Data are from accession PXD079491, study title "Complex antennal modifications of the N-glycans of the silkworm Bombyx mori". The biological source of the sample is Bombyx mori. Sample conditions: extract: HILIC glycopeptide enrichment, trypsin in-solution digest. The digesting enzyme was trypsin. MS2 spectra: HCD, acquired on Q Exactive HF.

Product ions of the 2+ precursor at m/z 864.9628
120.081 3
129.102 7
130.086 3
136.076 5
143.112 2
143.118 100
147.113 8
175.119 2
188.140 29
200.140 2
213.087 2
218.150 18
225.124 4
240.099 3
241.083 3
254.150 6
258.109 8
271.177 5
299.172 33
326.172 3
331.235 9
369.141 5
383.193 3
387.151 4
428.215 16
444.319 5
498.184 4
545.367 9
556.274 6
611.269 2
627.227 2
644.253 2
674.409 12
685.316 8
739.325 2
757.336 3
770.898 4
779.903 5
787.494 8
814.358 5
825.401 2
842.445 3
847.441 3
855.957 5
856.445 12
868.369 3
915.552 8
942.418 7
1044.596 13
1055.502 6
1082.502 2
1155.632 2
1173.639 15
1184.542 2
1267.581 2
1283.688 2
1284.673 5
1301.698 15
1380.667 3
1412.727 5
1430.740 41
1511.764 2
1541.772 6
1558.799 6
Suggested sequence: (+57.02)-IQEQEEQIETLIAK
Estimated confidence: fair
Observed mass: 1727.911 Da
Ion assignments: y1-H2O+ = 129.102, y1-NH3+ = 130.086, a1+ = 143.118, y1+ = 147.113, y2-H2O+ = 200.140, y2+ = 218.150, internal-QE-H2O = 240.099, internal-QE = 258.109, a2+ = 271.177, b2+ = 299.172, y3+ = 331.235, internal-EQE-H2O = 369.141, internal-EQE = 387.151, b3+ = 428.215, y4+ = 444.319, y5+ = 545.367, b4+ = 556.274, y6+ = 674.409, b5+ = 685.316, y13-H2O++ = 770.898, y13++ = 779.903, y7+ = 787.494, b6+ = 814.358, precursor-H2O++ = 855.957, precursor-NH3++ = 856.445, y8+ = 915.552, b7+ = 942.418, y9+ = 1044.596, b8+ = 1055.502, y10-H2O+ = 1155.632, y10+ = 1173.639, b9+ = 1184.542, b10-H2O+ = 1267.581, y11-H2O+ = 1283.688, y11-NH3+ = 1284.673, y11+ = 1301.698, b11-H2O+ = 1380.667, y12-H2O+ = 1412.727, y12+ = 1430.740, b12+ = 1511.764, y13-NH3+ = 1541.772, y13+ = 1558.799